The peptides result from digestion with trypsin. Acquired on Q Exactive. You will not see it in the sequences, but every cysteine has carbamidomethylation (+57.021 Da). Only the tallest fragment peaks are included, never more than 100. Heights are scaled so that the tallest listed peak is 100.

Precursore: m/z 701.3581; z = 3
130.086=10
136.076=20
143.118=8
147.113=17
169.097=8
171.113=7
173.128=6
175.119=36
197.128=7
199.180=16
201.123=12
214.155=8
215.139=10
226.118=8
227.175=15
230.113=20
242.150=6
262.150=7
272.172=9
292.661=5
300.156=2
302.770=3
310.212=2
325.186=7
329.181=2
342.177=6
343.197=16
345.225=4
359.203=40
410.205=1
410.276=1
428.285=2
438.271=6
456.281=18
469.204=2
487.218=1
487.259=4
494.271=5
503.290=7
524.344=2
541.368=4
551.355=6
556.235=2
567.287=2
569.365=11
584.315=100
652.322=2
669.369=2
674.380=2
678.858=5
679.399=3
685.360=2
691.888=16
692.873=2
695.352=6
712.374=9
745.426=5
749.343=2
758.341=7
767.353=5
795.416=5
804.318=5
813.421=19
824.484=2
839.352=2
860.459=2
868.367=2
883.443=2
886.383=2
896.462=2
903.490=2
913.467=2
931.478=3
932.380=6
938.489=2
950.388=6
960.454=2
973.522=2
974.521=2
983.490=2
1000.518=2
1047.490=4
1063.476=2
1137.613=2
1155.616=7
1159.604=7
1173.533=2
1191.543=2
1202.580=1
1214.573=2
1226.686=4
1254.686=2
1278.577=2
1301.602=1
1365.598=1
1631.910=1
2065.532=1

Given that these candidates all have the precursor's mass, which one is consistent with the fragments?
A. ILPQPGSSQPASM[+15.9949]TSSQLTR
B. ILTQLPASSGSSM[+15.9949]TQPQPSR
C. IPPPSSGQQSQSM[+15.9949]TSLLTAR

Answer: B, ILTQLPASSGSSM[+15.9949]TQPQPSR.

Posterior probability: 0.99
Fragment annotation: 169.097 is PA internal, 175.119 is y1, 197.128 is LT-H2O internal, 199.180 is a2, 214.155 is QL-CO internal, 215.139 is LT internal, 226.118 is QP internal, 227.175 is b2, 230.113 is TQ internal, 242.150 is QL internal, 262.150 is y2, 292.661 is y5²⁺, 310.212 is b3-H2O, 325.186 is LTQ-H2O internal, 342.177 is y3-NH3, 343.197 is LTQ internal, 359.203 is y3, 410.205 is PQPS internal, 428.285 is a4, 438.271 is b4-H2O, 456.281 is b4, 487.259 is y4, 541.368 is a5, 551.355 is b5-H2O, 567.287 is y5-NH3, 569.365 is b5, 584.315 is y5, 695.352 is prec-H2O³⁺, 712.374 is y6, 758.341 is y15-H2O²⁺, 767.353 is y15²⁺, 795.416 is y7-H2O, 813.421 is y7, 824.484 is b8, 896.462 is y8-CH4SO, 960.454 is y8, 983.490 is y9-CH4SO, 1047.490 is y9, 1173.533 is y11-H2O, 1191.543 is y11, 1214.573 is y12-CH4SO, 1278.577 is y12, 1301.602 is y13-CH4SO, 1365.598 is y13